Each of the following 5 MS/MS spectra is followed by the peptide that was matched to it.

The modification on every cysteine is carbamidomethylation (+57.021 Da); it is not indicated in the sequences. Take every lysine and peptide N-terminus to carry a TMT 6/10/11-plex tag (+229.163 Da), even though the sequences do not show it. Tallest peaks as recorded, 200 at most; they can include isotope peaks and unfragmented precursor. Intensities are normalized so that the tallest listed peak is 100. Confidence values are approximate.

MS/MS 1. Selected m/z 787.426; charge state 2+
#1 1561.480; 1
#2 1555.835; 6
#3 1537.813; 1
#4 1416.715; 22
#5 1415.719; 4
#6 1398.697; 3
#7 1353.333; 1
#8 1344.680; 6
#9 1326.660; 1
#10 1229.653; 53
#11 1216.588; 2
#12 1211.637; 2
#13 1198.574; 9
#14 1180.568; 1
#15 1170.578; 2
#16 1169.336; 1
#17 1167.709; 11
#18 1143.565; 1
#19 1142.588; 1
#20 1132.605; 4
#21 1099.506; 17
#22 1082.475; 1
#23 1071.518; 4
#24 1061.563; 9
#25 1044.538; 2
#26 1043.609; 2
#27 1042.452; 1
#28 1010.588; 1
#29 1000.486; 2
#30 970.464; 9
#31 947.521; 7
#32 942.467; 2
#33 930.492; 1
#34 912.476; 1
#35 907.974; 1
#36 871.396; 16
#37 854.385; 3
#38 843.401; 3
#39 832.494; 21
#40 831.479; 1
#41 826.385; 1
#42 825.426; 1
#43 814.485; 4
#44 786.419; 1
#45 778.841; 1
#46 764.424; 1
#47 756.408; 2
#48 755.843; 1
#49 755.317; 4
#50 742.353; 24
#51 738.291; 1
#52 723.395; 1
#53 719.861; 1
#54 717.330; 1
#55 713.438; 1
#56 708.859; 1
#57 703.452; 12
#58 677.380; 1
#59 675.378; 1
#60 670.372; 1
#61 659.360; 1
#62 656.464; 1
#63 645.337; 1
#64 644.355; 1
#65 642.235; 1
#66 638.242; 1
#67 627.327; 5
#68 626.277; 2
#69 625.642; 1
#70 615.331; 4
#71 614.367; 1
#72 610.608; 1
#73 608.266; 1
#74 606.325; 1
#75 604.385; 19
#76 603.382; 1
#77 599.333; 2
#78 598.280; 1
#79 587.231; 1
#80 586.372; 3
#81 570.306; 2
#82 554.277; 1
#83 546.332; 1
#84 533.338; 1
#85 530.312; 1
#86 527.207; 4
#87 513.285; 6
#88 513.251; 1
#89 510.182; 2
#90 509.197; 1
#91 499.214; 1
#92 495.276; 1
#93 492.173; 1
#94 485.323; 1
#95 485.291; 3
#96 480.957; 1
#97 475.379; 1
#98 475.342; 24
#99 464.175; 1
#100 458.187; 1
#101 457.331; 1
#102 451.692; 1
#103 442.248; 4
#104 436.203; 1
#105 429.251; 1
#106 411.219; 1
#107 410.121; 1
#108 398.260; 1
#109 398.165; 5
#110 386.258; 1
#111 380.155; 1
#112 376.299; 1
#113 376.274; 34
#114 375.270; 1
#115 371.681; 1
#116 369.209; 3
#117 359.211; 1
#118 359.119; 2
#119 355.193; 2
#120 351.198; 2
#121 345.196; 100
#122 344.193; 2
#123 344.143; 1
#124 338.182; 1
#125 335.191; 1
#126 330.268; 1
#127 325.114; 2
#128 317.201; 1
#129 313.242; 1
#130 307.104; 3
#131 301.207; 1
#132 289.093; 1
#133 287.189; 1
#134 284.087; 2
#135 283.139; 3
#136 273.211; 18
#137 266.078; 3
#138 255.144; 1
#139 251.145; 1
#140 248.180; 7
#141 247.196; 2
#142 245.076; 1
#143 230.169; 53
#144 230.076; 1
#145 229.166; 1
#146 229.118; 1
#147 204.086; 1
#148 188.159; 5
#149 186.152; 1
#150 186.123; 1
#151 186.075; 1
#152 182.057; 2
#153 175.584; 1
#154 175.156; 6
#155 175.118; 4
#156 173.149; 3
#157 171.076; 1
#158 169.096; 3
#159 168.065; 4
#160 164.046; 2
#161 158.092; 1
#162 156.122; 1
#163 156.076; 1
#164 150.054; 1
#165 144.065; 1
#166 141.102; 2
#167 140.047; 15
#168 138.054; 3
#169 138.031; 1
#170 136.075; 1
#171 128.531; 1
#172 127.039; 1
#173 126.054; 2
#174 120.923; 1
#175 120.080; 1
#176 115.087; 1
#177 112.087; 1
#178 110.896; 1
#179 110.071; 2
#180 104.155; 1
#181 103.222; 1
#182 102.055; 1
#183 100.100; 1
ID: DPANDEVEVK
Confidence: very strong, 99%
Identified fragments:
345.196  b1
1229.653  y9
230.169  tag ion
376.274  y1
742.353  b5
475.342  y2
832.494  y5
604.385  y3
1099.506  b8
871.396  b6
703.452  y4
970.464  b7
1061.563  y7
1198.574  b9
947.521  y6
513.285  b3
627.327  b4
398.165  int(PAND)
442.248  b2
527.207  int(PANDE)
1132.605  y8
814.485  y5-H2O
615.331  y9++
1071.518  a8
283.139  int(PAN)
485.291  a3
169.096  int(PA)
586.372  y3-H2O
843.401  a6
1211.637  y9-H2O
942.467  a7
141.102  int(PA-CO)
626.277  int(PANDEV)
599.333  a4
1170.578  a9
1044.538  y7-NH3
359.119  int(NDE)
458.187  int(NDEV)
102.055  Imm-E
230.076  int(ND)
245.076  int(DE)
1082.475  b8-NH3
344.143  int(DEV)
606.325  y9-H2O++
229.118  int(EV)
317.201  a1
930.492  y6-NH3
1180.568  b9-H2O
457.331  y2-H2O
495.276  b3-H2O

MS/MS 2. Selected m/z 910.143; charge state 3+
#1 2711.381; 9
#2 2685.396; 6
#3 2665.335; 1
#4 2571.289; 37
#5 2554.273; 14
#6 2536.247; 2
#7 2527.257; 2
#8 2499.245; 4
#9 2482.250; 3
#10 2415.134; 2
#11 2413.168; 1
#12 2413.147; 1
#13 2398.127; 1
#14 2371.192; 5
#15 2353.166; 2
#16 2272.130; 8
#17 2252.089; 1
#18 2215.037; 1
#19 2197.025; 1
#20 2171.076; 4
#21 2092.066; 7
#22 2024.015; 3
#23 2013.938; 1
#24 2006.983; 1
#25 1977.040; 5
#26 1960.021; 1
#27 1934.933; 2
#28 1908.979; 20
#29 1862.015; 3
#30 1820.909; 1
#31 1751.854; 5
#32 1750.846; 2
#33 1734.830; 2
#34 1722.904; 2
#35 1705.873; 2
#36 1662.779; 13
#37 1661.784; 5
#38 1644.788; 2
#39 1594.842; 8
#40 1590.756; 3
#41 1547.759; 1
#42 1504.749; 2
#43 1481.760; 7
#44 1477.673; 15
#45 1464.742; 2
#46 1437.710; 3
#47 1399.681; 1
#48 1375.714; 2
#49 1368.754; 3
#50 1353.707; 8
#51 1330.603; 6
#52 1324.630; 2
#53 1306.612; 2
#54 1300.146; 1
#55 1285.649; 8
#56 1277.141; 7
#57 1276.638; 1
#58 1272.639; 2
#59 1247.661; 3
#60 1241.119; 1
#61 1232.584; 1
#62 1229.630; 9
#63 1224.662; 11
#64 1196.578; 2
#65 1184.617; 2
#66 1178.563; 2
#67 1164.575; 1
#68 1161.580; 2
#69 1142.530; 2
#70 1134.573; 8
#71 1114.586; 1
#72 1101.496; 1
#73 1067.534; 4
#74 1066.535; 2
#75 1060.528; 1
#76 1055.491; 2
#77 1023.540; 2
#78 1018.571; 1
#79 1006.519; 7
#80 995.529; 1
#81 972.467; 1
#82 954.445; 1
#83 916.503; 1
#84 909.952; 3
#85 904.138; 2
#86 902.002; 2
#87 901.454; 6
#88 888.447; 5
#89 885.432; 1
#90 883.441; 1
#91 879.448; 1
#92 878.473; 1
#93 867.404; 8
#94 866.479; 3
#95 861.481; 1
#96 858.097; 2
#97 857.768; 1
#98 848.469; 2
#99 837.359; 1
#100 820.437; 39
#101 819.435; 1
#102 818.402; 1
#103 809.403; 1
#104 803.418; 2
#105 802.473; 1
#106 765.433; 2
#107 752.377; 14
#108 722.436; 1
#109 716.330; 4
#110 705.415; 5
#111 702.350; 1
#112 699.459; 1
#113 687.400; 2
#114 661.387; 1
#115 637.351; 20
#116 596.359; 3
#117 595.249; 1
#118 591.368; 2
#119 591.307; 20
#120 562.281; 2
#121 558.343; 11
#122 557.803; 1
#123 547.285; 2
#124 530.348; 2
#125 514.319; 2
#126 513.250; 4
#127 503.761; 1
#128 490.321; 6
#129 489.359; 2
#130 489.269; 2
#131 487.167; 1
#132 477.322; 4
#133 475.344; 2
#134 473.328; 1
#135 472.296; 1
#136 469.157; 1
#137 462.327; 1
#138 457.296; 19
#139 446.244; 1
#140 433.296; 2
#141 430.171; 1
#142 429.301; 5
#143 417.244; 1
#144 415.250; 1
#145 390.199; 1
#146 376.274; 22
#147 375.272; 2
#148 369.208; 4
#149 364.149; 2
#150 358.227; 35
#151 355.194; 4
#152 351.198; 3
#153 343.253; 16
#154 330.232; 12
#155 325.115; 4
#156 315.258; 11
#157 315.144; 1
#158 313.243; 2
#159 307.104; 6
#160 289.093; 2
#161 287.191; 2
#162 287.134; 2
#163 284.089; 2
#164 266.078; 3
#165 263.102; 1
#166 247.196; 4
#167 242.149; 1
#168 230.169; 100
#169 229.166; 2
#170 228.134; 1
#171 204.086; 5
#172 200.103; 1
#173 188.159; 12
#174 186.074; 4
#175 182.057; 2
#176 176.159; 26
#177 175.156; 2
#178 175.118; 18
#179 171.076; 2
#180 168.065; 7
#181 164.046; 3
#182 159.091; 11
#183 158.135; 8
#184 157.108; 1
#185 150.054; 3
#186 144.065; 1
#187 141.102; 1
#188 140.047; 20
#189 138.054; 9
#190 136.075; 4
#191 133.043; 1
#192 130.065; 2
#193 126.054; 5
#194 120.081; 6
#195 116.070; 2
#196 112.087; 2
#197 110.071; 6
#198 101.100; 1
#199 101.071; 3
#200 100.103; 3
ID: QVTFDWQLQEKDDCTK
Confidence: very strong, 99%
Identified fragments:
230.169  tag ion
820.437  b5
358.227  b1
376.274  y1
637.351  y3
1908.979  y11
457.296  b2
752.377  y4
330.232  a1
558.343  b3
1224.662  y6
159.091  Imm-W
2272.130  y14
867.404  y5
1594.842  y9
1353.707  y7
1134.573  b7
1481.760  y8
1006.519  b6
2092.066  b13
120.081  Imm-F
429.301  a2
1977.040  b12
705.415  b4
2371.192  y15
477.322  y2
2171.076  y13
101.071  Imm-Q
1247.661  b8
1862.015  b11
2024.015  y12
1705.873  y10-NH3
904.138  p-H2O+++
1464.742  y8-NH3
1722.904  y10
1375.714  b9
803.418  b5-NH3
1504.749  b10
687.400  b4-H2O
364.149  int(TFD)
530.348  a3
133.043  Imm-C(cam)
2252.089  b14
2006.983  y12-NH3
1960.021  b12-NH3
430.171  int(DWQ)

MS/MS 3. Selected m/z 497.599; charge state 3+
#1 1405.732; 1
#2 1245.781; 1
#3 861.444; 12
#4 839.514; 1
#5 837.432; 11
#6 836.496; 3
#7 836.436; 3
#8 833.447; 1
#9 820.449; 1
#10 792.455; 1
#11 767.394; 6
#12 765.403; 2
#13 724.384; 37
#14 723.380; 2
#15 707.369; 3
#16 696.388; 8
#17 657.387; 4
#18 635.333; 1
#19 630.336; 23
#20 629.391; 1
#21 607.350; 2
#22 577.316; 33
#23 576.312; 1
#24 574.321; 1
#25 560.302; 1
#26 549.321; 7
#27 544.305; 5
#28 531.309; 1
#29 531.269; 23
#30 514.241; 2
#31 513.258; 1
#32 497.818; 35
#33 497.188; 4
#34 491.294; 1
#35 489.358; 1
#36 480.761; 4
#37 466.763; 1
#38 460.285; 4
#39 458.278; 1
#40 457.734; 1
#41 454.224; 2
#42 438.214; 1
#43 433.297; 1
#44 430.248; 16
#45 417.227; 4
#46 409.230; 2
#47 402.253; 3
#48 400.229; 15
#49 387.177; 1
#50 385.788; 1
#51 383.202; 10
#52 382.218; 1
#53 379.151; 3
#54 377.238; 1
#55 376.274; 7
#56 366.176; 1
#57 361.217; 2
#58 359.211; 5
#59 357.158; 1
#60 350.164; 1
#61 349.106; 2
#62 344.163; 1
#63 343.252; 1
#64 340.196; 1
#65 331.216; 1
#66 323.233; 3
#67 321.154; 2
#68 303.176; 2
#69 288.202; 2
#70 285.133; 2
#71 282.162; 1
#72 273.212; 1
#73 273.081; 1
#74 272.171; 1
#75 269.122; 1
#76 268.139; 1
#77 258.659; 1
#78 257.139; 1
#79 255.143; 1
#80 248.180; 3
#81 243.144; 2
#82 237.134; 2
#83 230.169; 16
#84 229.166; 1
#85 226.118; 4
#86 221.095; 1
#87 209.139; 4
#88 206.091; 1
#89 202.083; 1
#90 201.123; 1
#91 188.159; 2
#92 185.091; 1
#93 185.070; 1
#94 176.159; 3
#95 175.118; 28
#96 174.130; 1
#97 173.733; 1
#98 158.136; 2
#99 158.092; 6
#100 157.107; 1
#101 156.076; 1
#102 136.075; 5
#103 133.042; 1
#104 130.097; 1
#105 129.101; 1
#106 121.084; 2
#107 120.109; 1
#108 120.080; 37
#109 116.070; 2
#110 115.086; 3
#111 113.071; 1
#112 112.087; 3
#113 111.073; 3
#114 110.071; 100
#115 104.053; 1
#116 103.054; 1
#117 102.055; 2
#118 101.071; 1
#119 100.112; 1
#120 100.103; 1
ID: EAFFHVMPQR
Confidence: very strong, 99%
Identified fragments:
110.071  Imm-H
724.384  b4
120.080  Imm-F
577.316  b3
175.118  y1
630.336  y5
531.269  y4
430.248  b2
230.169  tag ion
400.229  y3
861.444  b5
383.202  y3-NH3
696.388  a4
549.321  a3
767.394  y6
158.092  y1-NH3
359.211  b1
209.139  int(HV-CO)
226.118  int(PQ)
480.761  b6++
111.073  Imm-H isotope
402.253  a2
112.087  Imm-R-NH3
237.134  int(HV)
514.241  y4-NH3
121.084  Imm-F isotope
285.133  int(FH)
303.176  y2
102.055  Imm-E
257.139  int(FH-CO)
833.447  a5
331.216  a1
382.218  y3-H2O
157.107  y1-H2O
457.734  y7++
101.071  Imm-Q
513.258  y4-H2O
357.158  int(MPQ)
104.053  Imm-M

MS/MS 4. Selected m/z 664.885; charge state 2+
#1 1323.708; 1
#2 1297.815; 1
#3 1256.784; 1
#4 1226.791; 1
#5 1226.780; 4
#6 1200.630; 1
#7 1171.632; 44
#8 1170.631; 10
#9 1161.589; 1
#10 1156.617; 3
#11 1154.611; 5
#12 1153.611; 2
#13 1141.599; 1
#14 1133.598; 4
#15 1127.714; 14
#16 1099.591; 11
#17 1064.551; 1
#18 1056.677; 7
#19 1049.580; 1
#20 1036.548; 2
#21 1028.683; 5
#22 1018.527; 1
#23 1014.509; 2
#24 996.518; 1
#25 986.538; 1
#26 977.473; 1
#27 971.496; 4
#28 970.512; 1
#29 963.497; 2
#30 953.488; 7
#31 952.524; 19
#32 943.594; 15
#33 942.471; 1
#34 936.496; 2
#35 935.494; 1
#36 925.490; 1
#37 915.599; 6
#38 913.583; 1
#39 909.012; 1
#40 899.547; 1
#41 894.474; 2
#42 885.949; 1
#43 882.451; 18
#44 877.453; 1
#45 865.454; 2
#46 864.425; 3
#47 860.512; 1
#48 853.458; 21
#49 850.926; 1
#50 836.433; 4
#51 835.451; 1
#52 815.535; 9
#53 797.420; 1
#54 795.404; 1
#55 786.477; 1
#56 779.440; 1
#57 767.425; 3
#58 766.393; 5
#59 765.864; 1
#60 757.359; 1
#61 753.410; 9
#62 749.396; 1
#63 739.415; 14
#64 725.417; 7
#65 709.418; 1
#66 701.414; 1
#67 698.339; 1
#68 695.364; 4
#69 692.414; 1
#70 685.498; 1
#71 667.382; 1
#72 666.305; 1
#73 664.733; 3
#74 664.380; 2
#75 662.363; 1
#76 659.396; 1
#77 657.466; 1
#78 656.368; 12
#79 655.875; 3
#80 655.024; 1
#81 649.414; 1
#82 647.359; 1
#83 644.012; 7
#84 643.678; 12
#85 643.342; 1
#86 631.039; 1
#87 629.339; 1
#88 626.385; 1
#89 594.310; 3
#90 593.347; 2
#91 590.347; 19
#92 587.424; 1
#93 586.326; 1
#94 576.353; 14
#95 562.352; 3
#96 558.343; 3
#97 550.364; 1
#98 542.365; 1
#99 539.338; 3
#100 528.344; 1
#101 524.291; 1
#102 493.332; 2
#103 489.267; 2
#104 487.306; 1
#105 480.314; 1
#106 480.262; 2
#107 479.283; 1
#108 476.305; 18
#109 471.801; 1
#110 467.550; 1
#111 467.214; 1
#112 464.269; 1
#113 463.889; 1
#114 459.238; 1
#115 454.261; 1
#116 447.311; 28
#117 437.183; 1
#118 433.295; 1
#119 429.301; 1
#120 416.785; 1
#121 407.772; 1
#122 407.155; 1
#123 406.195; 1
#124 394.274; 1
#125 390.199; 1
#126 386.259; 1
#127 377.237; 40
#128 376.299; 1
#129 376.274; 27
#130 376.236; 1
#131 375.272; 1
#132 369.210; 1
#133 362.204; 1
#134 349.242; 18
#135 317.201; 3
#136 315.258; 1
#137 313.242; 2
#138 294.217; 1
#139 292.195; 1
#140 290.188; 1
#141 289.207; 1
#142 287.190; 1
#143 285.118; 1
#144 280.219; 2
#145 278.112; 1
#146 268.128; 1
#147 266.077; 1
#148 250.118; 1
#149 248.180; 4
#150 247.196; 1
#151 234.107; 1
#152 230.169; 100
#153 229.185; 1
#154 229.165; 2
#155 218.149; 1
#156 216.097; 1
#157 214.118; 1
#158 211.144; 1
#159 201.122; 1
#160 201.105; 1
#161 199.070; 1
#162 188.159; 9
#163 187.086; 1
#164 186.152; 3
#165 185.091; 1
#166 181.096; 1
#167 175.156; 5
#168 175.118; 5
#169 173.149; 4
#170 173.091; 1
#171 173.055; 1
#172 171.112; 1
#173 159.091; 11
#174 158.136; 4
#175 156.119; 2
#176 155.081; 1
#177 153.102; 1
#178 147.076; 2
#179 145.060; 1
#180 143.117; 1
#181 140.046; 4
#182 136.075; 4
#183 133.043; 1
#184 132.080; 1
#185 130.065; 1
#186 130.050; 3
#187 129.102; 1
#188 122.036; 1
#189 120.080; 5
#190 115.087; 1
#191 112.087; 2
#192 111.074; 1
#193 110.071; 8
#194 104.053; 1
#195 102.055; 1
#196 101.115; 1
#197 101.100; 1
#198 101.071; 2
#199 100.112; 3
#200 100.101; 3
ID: FVNYEAK
Confidence: very strong, 99%
Identified fragments:
230.169  tag ion
377.237  b1
447.311  y2
376.274  y1
853.458  y5
952.524  y6
590.347  b3
476.305  b2
882.451  b5
349.242  a1
739.415  y4
576.353  y3
656.368  p-NH3++
753.410  b4
953.488  b6
725.417  a4
120.080  Imm-F
136.075  Imm-Y
836.433  y5-NH3
655.875  p-H2O++
558.343  y3-H2O
562.352  a3
102.055  Imm-E
278.112  int(NY)
407.155  int(NYE)
429.301  y2-H2O
250.118  int(NY-CO)
925.490  a6
214.118  int(VN)
835.451  y5-H2O

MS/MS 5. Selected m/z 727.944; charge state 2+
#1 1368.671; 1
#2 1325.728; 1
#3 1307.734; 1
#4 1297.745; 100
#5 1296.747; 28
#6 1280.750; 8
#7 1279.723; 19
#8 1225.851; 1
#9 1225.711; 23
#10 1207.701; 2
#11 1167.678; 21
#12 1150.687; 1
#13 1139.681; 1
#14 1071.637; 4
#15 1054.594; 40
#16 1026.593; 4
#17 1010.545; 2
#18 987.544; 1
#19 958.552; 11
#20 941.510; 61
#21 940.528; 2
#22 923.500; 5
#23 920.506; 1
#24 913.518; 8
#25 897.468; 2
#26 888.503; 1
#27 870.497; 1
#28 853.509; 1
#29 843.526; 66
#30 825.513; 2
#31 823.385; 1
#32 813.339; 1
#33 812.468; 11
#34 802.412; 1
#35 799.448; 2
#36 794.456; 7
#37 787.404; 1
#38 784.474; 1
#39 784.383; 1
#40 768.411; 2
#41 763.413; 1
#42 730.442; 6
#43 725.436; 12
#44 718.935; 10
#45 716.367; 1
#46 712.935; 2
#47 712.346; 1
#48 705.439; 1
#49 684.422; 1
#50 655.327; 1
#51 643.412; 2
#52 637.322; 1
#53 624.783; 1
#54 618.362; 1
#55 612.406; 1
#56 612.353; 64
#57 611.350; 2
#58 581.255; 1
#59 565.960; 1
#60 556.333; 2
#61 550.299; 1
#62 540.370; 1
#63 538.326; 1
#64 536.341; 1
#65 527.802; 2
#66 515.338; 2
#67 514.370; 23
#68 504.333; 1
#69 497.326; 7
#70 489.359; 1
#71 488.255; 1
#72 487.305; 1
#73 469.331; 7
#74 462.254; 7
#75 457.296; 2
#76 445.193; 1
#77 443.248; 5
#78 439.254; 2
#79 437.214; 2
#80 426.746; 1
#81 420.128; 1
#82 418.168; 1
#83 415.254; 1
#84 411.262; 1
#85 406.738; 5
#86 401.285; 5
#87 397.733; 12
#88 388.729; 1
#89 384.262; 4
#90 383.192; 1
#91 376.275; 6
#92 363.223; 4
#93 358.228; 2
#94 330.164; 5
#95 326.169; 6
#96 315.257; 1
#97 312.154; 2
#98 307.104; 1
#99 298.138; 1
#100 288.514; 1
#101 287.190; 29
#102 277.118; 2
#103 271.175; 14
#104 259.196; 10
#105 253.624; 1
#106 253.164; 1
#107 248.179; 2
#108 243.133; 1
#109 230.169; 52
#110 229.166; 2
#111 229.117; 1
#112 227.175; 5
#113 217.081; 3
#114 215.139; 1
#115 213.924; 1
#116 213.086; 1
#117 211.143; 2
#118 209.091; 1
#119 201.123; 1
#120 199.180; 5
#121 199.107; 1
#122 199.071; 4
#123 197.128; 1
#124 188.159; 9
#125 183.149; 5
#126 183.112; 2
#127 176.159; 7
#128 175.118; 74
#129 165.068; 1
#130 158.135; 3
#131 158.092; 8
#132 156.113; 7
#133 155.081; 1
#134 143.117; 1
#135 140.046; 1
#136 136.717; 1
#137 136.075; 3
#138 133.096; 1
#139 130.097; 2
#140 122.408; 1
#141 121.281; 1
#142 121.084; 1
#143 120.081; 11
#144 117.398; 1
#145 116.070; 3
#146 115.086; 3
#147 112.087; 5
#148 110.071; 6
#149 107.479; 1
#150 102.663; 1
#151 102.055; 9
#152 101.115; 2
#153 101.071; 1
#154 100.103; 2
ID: GPLDLSEIIIR
Confidence: very strong, 99%
Identified fragments:
175.118  y1
843.526  y7
612.353  b4
941.510  b7
230.169  tag ion
1054.594  b8
287.190  b1
514.370  y4
1167.678  b9
271.175  y2-NH3
725.436  b5
812.468  b6
958.552  y8
259.196  a1
718.935  p-H2O++
102.055  Imm-E
158.092  y1-NH3
913.518  a7
1280.750  b10
497.326  b3
469.331  a3
794.456  b6-H2O
730.442  y6
326.169  int(PLD)
227.175  int(II)
112.087  Imm-R-NH3
199.180  int(II-CO)
183.149  int(PL-CO)
443.248  int(LSEI)
401.285  y3
923.500  b7-H2O
330.164  int(LSE)
384.262  y3-NH3
1026.593  a8
199.071  int(SE-H2O)
1071.637  y9
217.081  int(SE)
643.412  y5
825.513  y7-H2O
211.143  int(PL)
439.254  int(PLDL)
183.112  int(LS-H2O)
312.154  int(LSE-H2O)
1139.681  a9
243.133  int(EI)
784.474  a6
1150.687  y10-H2O
655.327  int(PLDLSE)
229.117  int(LD)
445.193  int(DLSE)
215.139  int(EI-CO)
201.123  int(LS)

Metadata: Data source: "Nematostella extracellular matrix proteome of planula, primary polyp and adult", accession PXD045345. The biological material was derived from Nematostella vectensis. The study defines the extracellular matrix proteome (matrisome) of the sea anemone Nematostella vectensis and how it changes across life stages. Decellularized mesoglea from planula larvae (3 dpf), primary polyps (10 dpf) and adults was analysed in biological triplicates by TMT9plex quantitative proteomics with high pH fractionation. Protein digestion was performed with trypsin. Measurements were performed with Q Exactive as the instrument.